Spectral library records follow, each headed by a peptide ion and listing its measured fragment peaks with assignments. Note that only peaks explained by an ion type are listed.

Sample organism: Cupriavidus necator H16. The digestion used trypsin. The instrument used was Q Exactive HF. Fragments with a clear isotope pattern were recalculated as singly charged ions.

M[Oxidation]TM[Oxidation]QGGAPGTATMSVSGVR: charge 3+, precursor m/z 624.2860
(101.072,9) [immonium Q]
(104.053,23) [immonium M]
(127.087,12) [internal PG-CO]
(129.103,15) [internal GV-CO]
(155.081,33) [internal PG]
(157.098,16) [internal GV]
(158.092,10) [y1-NH3]
(173.093,9) [internal TA]
(175.119,37) [y1]
(238.119,53) [internal PGT-H2O]
(249.091,15) [b2]
(256.130,29) [internal PGT]
(331.208,19) [y3]
(396.127,12) [b3]
(401.216,8) [y4-NH3]
(410.205,11) [y8-NH3++]
(418.239,33) [y4]
(517.309,29) [y5]
(604.341,100) [y6]
(645.266,12) [b7-CH4SO]
(691.248,20) [b7-H2O]
(709.262,37) [b7]
(735.384,54) [y7]
(836.428,63) [y8]
(907.464,13) [y9]
(1144.567,8) [y12-H2O]
Chance of being right: 0.99

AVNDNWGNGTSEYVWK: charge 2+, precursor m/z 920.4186
(129.102,15) [y1-H2O]
(130.086,27) [y1-NH3]
(136.076,31) [immonium Y]
(143.118,100) [a2]
(147.113,59) [y1]
(159.092,90) [immonium W]
(171.113,57) [b2]
(202.084,11) [internal ND-CO]
(230.077,48) [internal ND]
(316.165,19) [y2-NH3]
(333.193,100) [y2]
(344.120,22) [internal NDN]
(400.184,15) [b4]
(432.259,16) [y3]
(497.197,12) [b5-NH3]
(595.321,33) [y4]
(683.274,8) [b6-NH3]
(969.464,18) [y8]
(1083.512,10) [y9]
(1140.535,35) [y10]
Chance of being right: 0.99

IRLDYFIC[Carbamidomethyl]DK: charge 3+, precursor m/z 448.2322
(120.081,100) [immonium F]
(129.102,9) [y1-H2O]
(130.086,8) [y1-NH3]
(133.043,3) [immonium C(cam)]
(136.076,41) [immonium Y]
(147.113,8) [y1]
(253.166,7) [b2-NH3]
(262.140,13) [y2]
(270.190,3) [b2]
(274.122,2) [internal IC[Carbamidomethyl]]
(276.066,4) [internal C[Carbamidomethyl]D]
(405.146,2) [y3-NH3]
(422.169,20) [y3]
(498.305,29) [b4]
(535.254,11) [y4]
(661.366,15) [b5]
(682.322,2) [y5]
(780.443,2) [a6]
(808.437,4) [b6]
Chance of being right: 0.99

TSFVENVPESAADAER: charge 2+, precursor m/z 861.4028
(120.081,61) [immonium F]
(143.082,2) [internal AA]
(158.092,2) [y1-NH3]
(161.093,2) [a2]
(171.076,4) [b2-H2O]
(175.119,14) [y1]
(189.087,4) [b2]
(219.149,7) [internal FV-CO]
(229.119,4) [internal VE]
(244.092,4) [internal EN]
(247.143,5) [internal FV]
(318.144,27) [b3-H2O]
(336.155,14) [b3]
(343.160,8) [internal VEN]
(375.199,19) [y3]
(407.227,3) [a4]
(417.211,3) [b4-H2O]
(435.220,4) [b4]
(490.225,2) [y4]
(632.301,2) [y6]
(660.297,3) [b6-H2O]
(661.282,3) [b6-NH3]
(678.305,2) [b6]
(719.328,8) [y7]
(777.372,3) [b7]
(927.405,2) [y9-H2O]
(945.428,100) [y9]
(1044.492,10) [y10]
(1158.540,12) [y11]
(1287.576,12) [y12]
(1386.643,3) [y13]
Chance of being right: 0.99

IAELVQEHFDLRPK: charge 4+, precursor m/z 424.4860
(101.072,27) [immonium Q]
(102.055,83) [immonium E]
(110.072,99) [immonium H]
(120.081,47) [immonium F]
(129.102,32) [y1-H2O]
(147.113,21) [y1]
(157.134,100) [a2]
(185.129,45) [b2]
(244.165,31) [y2]
(314.170,21) [b3]
(513.353,62) [y4]
(628.379,19) [y5]
(775.438,27) [y6]
(912.504,25) [y7]
Chance of being right: 0.99